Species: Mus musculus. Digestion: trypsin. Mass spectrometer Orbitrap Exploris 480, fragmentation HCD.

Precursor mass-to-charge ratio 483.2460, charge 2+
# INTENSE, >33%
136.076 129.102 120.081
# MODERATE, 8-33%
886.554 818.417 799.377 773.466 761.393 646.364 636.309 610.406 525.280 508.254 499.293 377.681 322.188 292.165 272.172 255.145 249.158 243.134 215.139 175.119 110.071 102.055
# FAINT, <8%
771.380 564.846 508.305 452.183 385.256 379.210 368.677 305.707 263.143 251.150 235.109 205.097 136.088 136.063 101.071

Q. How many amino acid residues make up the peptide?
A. 8 amino acid residues.

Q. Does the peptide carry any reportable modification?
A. Nope.

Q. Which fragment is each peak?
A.
y1	175.119
y2	272.172
y3	385.256
y4	499.293
y5	646.364
y6	761.393
y7	818.417
b2	205.097
y2-NH3	255.145
immonium F	120.081

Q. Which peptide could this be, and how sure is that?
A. FGDFNLPR (high)